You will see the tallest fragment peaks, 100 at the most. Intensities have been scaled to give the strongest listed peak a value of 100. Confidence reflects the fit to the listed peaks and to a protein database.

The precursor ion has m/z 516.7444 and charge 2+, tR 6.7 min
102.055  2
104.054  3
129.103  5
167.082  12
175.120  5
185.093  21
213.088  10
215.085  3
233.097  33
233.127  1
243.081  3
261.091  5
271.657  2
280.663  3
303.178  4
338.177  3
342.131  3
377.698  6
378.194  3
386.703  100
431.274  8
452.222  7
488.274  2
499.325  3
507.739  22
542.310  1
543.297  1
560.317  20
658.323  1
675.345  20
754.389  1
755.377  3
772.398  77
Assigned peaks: a1+ = 102.055, M immonium = 104.054, y1+ = 175.120, int(PD-CO) = 185.093, int(PD) = 213.088, a2+ = 233.097, b2-H2O+ = 243.081, b2+ = 261.091, y4-H2O++ = 271.657, y4++ = 280.663, y2+ = 303.178, y5++ = 338.177, int(PDE) = 342.131, y6-H2O++ = 377.698, y6-NH3++ = 378.194, y6++ = 386.703, y3+ = 431.274, y7++ = 452.222, p-H2O++ = 507.739, y4-H2O+ = 542.310, y4+ = 560.317, y5-NH3+ = 658.323, y5+ = 675.345, y6-H2O+ = 754.389, y6-NH3+ = 755.377, y6+ = 772.398
Proposed sequence: EMPDEKQR (prob. 99%)
Mods: none
Formula: C41H69N13O16S
Calculated mass: 1031.4706 Da
Mass error: +3.5 ppm
Observed mass: 1031.474 Da
Specificity: one end was not made by the enzyme
Stretches of unproven order: none

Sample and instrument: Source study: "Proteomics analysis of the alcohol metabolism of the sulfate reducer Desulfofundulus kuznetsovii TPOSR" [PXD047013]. Sample species: Desulfofundulus sp. TPOSR. Conditions of this sample: strain: TPOSR (DSM 110707); genome: GCF_011393055.1; material: cells; time: mid-exponential phase. Protease used: trypsin. Tandem mass spectra were obtained on Orbitrap Exploris 480 by means of HCD fragmentation.